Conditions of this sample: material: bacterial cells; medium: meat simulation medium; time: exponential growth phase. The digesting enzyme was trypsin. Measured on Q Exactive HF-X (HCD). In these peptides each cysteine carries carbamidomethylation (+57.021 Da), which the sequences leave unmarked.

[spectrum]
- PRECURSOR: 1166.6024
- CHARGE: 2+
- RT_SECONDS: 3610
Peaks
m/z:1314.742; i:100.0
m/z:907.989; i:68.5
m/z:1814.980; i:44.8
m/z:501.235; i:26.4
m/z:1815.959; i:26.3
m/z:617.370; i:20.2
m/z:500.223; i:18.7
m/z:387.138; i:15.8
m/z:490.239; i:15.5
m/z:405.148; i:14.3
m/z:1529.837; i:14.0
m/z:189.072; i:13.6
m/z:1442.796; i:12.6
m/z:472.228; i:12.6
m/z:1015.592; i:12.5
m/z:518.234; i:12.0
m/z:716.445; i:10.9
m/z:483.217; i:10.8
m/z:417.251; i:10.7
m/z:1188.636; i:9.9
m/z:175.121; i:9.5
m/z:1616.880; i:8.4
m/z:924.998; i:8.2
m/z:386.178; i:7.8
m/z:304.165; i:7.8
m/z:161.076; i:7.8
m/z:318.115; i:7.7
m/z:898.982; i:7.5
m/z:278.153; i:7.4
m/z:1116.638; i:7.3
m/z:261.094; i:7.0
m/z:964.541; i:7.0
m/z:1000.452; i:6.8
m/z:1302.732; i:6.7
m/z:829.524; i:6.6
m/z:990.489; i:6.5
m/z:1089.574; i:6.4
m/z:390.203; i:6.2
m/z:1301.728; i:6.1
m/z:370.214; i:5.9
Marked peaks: y(1) +R 175.121, y(2) +E 304.165, y(3) +L 417.251, y(5) +SL 617.370, y(6) +V 716.445, y(7) +I 829.524, y(9) +GE 1015.592, y(10) +T 1116.638, y(12) +PT 1314.742, y(13) +Q 1442.796, y(14) +S 1529.837, y(15) +S 1616.880, y(17) +PT 1814.980, y(17)++ 907.989, y(18)++ +L 964.541, b(2) +GM 189.072, b(3) +E 318.115, b(4) +S 405.148, b(5) +L 518.234, y(17)-H2O++ 898.982, b(4)-H2O 387.138, b(5)-H2O 500.223, b(10)-H2O 1000.452, a(2) 161.076, a(5) 490.239, int ME 261.094, int PTSSQ 501.235
Putative peptide: GMESLPTSSQPTTGEIVSLLER
Confidence in the match: 0.99
Not ruled out: -
Mods: none | Mass error: +11.8 ppm | Bond coverage: 16 of 21 | Protein match: DegV family protein (RAK27_08935, A0AAW9JYS1) | Protein positions: 54-75 | Organism: Carnobacterium maltaromaticum | Observed mass: 2331.190 Da | Residues the ladder does not order: G1-M2, P6-T7, P11-T12, G14-E15, S18-L19